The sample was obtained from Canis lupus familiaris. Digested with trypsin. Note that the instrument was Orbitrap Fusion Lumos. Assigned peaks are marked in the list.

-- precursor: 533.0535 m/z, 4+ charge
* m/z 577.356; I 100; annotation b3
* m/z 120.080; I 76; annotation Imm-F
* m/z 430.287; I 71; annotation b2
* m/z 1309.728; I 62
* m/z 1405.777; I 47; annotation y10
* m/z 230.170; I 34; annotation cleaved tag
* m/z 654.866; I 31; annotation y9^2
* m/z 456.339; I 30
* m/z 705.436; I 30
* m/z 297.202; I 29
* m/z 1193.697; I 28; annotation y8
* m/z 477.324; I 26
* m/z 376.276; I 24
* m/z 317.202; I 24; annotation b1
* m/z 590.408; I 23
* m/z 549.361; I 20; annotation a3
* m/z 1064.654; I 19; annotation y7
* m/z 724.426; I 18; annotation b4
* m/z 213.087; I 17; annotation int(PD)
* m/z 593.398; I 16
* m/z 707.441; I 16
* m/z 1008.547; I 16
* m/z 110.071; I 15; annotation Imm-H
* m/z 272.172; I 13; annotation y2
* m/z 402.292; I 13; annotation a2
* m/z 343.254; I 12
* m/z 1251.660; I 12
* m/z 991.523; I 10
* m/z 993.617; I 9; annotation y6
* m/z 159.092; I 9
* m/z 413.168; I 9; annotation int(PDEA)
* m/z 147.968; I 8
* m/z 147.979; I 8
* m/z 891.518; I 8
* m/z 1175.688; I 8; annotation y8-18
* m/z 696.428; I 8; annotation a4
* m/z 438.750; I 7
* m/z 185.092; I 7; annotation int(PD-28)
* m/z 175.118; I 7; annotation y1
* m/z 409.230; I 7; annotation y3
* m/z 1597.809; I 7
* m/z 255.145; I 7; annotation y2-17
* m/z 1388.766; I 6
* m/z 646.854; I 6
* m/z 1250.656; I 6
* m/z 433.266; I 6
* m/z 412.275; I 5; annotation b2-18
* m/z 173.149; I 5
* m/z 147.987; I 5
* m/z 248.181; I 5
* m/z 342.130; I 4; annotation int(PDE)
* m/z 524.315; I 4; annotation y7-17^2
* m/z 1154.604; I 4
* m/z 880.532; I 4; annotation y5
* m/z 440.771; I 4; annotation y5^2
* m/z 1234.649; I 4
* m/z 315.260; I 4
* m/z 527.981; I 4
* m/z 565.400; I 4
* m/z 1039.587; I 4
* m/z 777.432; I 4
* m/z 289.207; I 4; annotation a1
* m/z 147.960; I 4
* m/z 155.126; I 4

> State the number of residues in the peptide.
14 residues.

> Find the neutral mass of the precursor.
In daltons, 2128.185, from (m/z − 1.00728) × 4.

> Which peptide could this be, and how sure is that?
[+229.1629]-SLFFPDEAINK[+229.1629]HPR
ID confidence: 0.99
Could also be: none in contention

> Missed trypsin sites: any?
Yes; the enzyme missed 1, after K11.

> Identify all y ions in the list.
y1, y2, y3, y5, y6, y7, y8, y9 and y10.

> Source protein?
Glutamate--cysteine ligase (A0A8C0QHV3), residues 178 to 191 (not unique: other genes encoding it, 1).